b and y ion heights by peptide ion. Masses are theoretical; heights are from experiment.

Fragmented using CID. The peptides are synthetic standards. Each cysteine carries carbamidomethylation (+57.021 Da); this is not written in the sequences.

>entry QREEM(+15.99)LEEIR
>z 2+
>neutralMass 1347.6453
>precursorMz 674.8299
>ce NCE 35
#, ProductMz, Abundance, assignment
1, 288.203, 999, y(2)+
2, 417.246, 285, y(3)+
3, 543.252, 285, b(4)+
4, 546.288, 285, y(4)+
5, 610.801, 428, y(9)++
6, 659.372, 143, y(5)+
7, 806.408, 143, y(6)+
8, 932.414, 285, b(7)+
9, 1061.457, 856, b(8)+
10, 1064.493, 143, y(8)+
11, 1174.541, 143, b(9)+
//

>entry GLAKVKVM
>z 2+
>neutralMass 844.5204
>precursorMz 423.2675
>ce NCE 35
#, ProductMz, Abundance, assignment
1, 150.058, 440, y(1)+
2, 171.113, 310, b(2)+
3, 242.150, 110, b(3)+
4, 249.127, 340, y(2)+
5, 299.208, 30, b(6)++
6, 302.696, 100, y(5)++
7, 338.215, 999, y(6)++
8, 348.742, 679, b(7)++
9, 370.245, 150, b(4)+
10, 377.222, 210, y(3)+
11, 394.757, 120, y(7)++
12, 469.313, 410, b(5)+
13, 476.290, 490, y(4)+
14, 597.408, 360, b(6)+
15, 604.385, 420, y(5)+
16, 675.422, 739, y(6)+
17, 696.477, 749, b(7)+
//

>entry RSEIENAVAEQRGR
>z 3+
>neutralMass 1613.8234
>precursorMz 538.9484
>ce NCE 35
#, ProductMz, Abundance, assignment
1, 175.119, 40, y(1)+
2, 232.140, 100, y(2)+
3, 243.637, 10, b(4)++
4, 244.140, 50, b(2)+
5, 258.654, 549, y(4)++
6, 308.158, 30, b(5)++
7, 323.175, 20, y(5)++
8, 358.694, 90, y(6)++
9, 365.180, 40, b(6)++
10, 373.183, 130, b(3)+
11, 388.242, 20, y(3)+
12, 400.698, 200, b(7)++
13, 408.228, 70, y(7)++
14, 443.746, 90, y(8)++
15, 450.233, 30, b(8)++
16, 485.751, 20, b(9)++
17, 486.267, 170, b(4)+
18, 500.768, 430, y(9)++
19, 516.300, 60, y(4)+
20, 565.289, 60, y(10)++
21, 615.310, 330, b(5)+
22, 621.831, 310, y(11)++
23, 645.343, 60, y(5)+
24, 686.352, 120, y(12)++
25, 692.352, 90, b(12)++
26, 716.380, 180, y(6)+
27, 720.863, 380, b(13)++
28, 729.353, 999, b(6)+
29, 729.868, 659, y(13)++
30, 800.390, 519, b(7)+
31, 815.448, 30, y(7)+
32, 899.458, 110, b(8)+
33, 970.495, 60, b(9)+
34, 1099.538, 260, b(10)+
//

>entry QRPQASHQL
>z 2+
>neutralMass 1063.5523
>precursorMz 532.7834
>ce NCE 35
#, ProductMz, Abundance, assignment
1, 242.629, 90, y(4)++
2, 260.160, 60, y(2)+
3, 285.167, 80, b(2)+
4, 397.219, 50, y(3)+
5, 403.207, 130, b(7)++
6, 467.236, 999, b(8)++
7, 468.754, 110, y(8)++
8, 484.251, 30, y(4)+
9, 510.278, 40, b(4)+
10, 555.289, 20, y(5)+
11, 581.315, 60, b(5)+
12, 668.347, 60, b(6)+
13, 780.400, 140, y(7)+
14, 805.406, 260, b(7)+
//